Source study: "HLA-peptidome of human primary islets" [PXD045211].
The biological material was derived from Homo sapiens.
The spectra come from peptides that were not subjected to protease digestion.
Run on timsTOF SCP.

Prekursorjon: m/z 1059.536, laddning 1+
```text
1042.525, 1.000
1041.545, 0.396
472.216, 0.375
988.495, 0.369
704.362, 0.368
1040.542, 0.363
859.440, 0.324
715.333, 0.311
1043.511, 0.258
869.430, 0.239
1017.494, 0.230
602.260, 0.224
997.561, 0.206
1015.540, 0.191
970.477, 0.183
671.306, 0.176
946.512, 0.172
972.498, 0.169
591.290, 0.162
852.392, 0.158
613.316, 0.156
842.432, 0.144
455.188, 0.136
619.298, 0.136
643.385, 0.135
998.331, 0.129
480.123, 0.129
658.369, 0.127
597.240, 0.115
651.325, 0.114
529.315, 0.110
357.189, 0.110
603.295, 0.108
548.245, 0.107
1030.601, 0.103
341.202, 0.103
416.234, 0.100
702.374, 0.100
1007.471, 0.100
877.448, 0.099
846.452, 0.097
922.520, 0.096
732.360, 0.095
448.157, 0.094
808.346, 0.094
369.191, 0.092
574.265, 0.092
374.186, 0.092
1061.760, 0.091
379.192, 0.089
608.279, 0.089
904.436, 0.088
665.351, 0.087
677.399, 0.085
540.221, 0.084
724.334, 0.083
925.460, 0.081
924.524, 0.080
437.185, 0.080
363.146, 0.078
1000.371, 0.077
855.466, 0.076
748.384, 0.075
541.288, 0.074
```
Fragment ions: y7 = 859.440, y8 = 988.495, b3 = 357.189, b4 = 472.216, b5 = 619.298, b6 = 732.360, b7 = 869.430, b8 = 970.477, y7-NH3 = 842.432, b4-NH3 = 455.188, b5-NH3 = 602.260, b6-NH3 = 715.333, b7-NH3 = 852.392, a5 = 591.290, int. ERDF = 548.245
Peptide call: AERDFIHTA (99%)
PTMs: none
Monoisotopic mass: 1058.5145 Da
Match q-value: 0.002